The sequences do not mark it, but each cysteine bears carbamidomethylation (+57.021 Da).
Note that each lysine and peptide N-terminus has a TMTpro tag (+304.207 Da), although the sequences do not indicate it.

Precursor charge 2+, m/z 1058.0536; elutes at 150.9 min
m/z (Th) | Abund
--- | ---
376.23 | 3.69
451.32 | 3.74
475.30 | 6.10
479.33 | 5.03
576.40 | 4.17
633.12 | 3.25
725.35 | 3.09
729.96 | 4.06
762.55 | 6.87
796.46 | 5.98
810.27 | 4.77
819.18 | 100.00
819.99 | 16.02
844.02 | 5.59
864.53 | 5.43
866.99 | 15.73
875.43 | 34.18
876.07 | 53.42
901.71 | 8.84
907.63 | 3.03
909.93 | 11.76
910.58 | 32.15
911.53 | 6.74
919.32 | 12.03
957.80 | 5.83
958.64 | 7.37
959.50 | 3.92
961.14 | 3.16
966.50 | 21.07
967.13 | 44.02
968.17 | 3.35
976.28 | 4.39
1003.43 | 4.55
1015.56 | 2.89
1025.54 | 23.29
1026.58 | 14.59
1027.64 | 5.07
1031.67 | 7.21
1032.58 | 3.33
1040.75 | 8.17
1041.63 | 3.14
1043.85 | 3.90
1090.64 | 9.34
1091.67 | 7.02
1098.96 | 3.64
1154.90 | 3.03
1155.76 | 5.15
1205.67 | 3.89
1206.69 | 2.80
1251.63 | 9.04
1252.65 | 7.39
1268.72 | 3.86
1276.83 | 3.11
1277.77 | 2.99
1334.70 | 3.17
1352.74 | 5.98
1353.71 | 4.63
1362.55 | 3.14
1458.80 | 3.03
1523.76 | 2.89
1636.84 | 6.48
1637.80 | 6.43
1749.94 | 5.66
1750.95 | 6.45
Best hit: AVTGYNDPETGNIISLF - confident
Modifications: only the fixed ones
Elemental formula: C89[13C]7H148N20[15N]2O31
Share of listed intensity explained: 30%
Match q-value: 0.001
Neutral mass: 2114.093 Da
Cleavage: one end was not made by the enzyme
Residues the ladder does not order: G4-Y5, P8-E9, G11-N12, S15-F17
Fragment assignments: b1 = 376.23, b2 = 475.30, y4 = 479.33, b3 = 576.40, b5 = 796.46, y8 = 864.53, b6 = 910.58, b6+i = 911.53, b7 = 1025.54, b7+i = 1026.58, y10 = 1090.64, y10+i = 1091.67, y11 = 1205.67, y11+i = 1206.69, b9 = 1251.63, b9+i = 1252.65, b10-H2O = 1334.70, b10 = 1352.74, b10+i = 1353.71, b12 = 1523.76, b13 = 1636.84, b13+i = 1637.80, b14 = 1749.94, b14+i = 1750.95

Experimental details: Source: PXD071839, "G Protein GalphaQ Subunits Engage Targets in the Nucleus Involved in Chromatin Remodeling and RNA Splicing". Source organism: Homo sapiens. Recorded for this sample: strain: HEK293A; material: cells; extract: streptavidin pulldown of biotinylated proteins; multiplexed conditions: Galphaq(Q209L)-TurboID, Galphaq(wild type)-TurboID, TurboID-CaaX control. Digested with trypsin. Fragmentation was carried out by CID, with Orbitrap Fusion as the instrument. Fragment m/z values are accurate only to about 0.5.